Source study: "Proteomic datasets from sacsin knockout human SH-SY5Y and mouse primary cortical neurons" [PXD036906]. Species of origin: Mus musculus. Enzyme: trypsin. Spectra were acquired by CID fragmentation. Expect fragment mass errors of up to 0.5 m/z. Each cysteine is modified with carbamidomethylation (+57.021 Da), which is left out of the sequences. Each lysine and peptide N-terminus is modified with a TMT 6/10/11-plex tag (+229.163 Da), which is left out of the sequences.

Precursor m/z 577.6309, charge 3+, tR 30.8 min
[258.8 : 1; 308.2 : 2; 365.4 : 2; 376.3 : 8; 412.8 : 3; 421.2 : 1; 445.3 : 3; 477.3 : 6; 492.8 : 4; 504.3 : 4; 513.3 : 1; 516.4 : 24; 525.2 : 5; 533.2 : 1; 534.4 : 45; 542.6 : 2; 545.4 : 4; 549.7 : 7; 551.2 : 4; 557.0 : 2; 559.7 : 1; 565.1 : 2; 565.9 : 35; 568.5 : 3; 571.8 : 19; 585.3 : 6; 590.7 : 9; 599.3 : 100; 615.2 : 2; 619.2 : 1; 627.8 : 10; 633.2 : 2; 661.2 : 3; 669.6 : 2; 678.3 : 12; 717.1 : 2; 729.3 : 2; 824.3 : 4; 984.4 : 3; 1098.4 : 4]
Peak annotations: 376.3 is y1 +K, 477.3 is y2 +T, 534.4 is y3 +G, 445.3 is b2 +SQ, 661.2 is b4 +SE, 824.3 is b5 +Y, 412.8 is b5(2+), 984.4 is b6 +C, 492.8 is b6(2+), 1098.4 is b7 +N, 549.7 is b7(2+), 599.3 is b8(2+) +V, 627.8 is b9(2+) +G, 678.3 is b10(2+) +T, 516.4 is y3-H2O, 365.4 is y5-H2O(2+), 504.3 is a3, 590.7 is b8-H2O(2+) or b8-NH3(2+), 571.8 is parent-H2O(3+)
Possible sequences:
1. SQSEYCNVGTK - 99%
Calculated monoisotopic mass: 1729.8711 Da
Error: -0.1 ppm
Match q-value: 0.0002
Protein: WD repeat and FYVE domain-containing protein 3 (Wdfy3, Q6VNB8)
Precursor neutral mass: 1729.871 Da
Order not fixed by the main ion series: S1-Q2, S3-E4